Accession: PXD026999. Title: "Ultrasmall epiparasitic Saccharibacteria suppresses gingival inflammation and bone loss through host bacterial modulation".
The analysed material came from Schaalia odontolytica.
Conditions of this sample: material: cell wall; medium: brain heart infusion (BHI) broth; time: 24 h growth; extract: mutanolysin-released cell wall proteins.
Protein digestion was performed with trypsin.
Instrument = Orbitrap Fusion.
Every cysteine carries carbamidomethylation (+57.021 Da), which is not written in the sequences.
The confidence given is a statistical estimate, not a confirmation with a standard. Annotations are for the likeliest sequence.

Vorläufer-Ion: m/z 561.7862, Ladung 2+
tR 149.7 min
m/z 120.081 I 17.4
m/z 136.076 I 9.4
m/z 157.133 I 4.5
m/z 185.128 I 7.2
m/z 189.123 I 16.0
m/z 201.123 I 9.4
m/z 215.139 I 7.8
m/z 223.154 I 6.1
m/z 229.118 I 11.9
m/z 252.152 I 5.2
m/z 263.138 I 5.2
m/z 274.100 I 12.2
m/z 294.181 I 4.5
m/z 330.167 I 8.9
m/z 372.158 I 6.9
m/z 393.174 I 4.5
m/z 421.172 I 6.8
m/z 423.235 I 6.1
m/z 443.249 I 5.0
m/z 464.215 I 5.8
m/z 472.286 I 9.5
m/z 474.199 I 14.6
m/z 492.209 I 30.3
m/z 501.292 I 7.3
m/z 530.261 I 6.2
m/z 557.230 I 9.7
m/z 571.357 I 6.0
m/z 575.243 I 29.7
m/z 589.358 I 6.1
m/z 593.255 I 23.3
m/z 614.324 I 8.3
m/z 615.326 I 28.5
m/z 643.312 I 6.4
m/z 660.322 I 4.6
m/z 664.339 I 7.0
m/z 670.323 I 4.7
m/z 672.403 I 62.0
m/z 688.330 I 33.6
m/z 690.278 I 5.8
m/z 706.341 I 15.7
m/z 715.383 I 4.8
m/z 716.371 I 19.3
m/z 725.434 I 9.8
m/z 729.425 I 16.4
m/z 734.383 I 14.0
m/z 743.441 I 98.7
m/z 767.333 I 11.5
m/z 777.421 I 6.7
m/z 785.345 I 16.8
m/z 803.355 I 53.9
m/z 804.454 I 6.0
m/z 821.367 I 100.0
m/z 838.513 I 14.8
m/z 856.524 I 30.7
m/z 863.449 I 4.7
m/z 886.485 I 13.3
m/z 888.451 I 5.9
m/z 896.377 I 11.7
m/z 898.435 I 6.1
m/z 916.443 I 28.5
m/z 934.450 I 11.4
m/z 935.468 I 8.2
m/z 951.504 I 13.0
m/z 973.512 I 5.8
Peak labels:
120.08  F immonium
189.12  y2
274.10  b3
330.17  internal TID
393.17  a4
421.17  b4
443.25  internal TIDL
464.22  a5
474.20  b5-18
492.21  b5
575.24  b6-18
593.26  b6
688.33  b7-18
706.34  b7
803.36  b8-18
821.37  b8
916.44  b9-18
934.45  b9
Best candidate: TGDFATIDLVA
Estimated probability: 99%
Other possibilities: none
Elemental formula: C50H79N11O18; Monoisotopic mass: 1121.5605 Da; Backbone bonds with an ion: 7 of 10; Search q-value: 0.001; From protein: Trigger factor (tig, A0A6N2SY09); Precursor neutral mass: 1121.558 Da; Termini: one end was not made by the enzyme